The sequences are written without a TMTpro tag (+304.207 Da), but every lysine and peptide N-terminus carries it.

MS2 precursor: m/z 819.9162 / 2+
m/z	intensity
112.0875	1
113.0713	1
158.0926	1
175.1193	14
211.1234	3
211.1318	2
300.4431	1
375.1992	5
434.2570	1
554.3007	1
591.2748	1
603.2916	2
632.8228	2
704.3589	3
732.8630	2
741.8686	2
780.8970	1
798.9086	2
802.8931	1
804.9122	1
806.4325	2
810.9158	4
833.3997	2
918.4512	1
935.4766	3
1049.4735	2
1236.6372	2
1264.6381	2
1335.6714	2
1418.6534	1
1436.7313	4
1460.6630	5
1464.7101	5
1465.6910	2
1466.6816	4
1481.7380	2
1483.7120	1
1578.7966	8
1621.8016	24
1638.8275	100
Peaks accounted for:
175.1193: y1 +R
375.1992: y3 +AE
591.2748: y5 +SE
704.3589: y6 +L
833.3997: y7 +E
1049.4735: y9 +SE
603.2916: y10^2+ +R
434.2570: b1 +E
806.4325: b4 +RSE
935.4766: b5 +E
1264.6381: b8 +LSE
632.8228: b8^2+
1335.6714: b9 +A
1464.7101: b10 +E
732.8630: b10^2+
158.0926: y1-NH3
918.4512: b5-NH3
1236.6372: a8
810.9158: p-H2O^2+
1638.8275: p
112.0875: R-NH3 immonium
Possible sequences:
#1 ERSEELSEAER 99%
Formula: C60[13C]7H112N18[15N]2O27
Calculated mass: 1637.8181 Da
Precursor mass error: -0.2 ppm
Intensity explained: 70%
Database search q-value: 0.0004
Protein: Cytoglobin (CYGB, Q8WWM9)
Taxon: Homo sapiens
Residues whose order the peaks leave open: S3-E4, S7-E8

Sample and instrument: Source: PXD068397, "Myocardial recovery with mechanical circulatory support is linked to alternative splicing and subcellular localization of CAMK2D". Origin (species): Homo sapiens. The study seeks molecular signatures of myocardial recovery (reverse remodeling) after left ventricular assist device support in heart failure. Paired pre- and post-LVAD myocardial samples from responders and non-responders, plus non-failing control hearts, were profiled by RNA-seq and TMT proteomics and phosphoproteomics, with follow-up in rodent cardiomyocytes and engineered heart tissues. Digestion: trypsin. Mass spectrometer: Q Exactive HF-X. Note that fragments of known charge are reported as if singly charged.